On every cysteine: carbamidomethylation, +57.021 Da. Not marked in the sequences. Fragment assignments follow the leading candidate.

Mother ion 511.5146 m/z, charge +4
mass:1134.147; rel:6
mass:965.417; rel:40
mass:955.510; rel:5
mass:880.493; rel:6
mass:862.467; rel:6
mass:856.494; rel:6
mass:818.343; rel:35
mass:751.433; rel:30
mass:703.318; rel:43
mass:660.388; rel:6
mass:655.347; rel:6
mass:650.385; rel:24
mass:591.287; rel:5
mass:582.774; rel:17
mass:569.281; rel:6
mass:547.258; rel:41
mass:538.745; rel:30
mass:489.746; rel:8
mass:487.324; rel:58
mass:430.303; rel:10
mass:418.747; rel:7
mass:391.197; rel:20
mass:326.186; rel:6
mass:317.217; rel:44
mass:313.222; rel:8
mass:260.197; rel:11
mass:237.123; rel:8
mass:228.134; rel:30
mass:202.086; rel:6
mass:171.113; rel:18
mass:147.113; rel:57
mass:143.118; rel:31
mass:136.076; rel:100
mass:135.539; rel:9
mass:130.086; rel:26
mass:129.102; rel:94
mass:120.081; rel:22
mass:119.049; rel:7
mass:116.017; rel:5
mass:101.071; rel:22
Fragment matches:
imm(Q)	101.071
imm(F)	120.081
y1-H2O	129.102
y1-NH3	130.086
imm(Y)	136.076
int GI-CO	143.118
y1	147.113
int GI	171.113
int GIG	228.134
y2	260.197
y3	317.217
b3	391.197
y4	430.303
y5	487.324
b8++	489.746
b9-NH3++	538.745
b9++	547.258
b10++	582.774
y6	650.385
b5	660.388
y7	751.433
y8-NH3	862.467
Peptide candidates: {"KFDLRASCDAQTYGIGLK": "firm, 99%"}
Error: +1.8 ppm
Cleavages seen: 12 of 17

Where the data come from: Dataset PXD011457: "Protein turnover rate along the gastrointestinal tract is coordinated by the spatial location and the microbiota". Species of origin: Mus musculus. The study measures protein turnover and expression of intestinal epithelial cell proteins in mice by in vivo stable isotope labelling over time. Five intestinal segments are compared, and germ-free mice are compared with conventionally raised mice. The sample: fraction: SAX fraction pH 3. The protein sample was treated with trypsin for digestion. The experiment used HCD for fragmentation.